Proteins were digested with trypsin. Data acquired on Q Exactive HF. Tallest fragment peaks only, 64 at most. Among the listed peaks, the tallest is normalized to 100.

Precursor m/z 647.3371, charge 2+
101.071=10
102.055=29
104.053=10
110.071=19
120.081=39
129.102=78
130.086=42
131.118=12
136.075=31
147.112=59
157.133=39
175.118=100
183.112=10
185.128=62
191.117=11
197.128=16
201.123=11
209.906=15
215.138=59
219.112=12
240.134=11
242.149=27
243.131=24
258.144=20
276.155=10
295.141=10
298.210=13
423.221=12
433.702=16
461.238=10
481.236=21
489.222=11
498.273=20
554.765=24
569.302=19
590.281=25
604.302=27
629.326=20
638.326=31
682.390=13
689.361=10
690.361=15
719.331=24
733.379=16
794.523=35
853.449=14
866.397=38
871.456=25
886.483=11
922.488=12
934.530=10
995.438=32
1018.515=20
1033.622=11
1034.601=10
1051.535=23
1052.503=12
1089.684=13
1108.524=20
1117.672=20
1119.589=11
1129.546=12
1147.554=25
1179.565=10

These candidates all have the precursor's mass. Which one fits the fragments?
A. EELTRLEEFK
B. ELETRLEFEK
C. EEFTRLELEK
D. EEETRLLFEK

Answer: B, ELETRLEFEK.

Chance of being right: 99%
Annotated peaks:
| m/z | ion |
|---|---|
| 129.10 | y1-H2O |
| 147.11 | y1 |
| 215.14 | a2 |
| 130.09 | y1-NH3 |
| 120.08 | Imm-F |
| 638.33 | p-H2O^2+ |
| 102.06 | a1 |
| 871.46 | b7 |
| 1147.55 | b9 |
| 243.13 | b2 |
| 1051.54 | y8 |
| 629.33 | b5 |
| 258.14 | y2-H2O |
| 1018.52 | b8 |
| 853.45 | b7-H2O |
| 423.22 | y3 |
| 922.49 | y7 |
| 1129.55 | b9-H2O |
| 276.16 | y2 |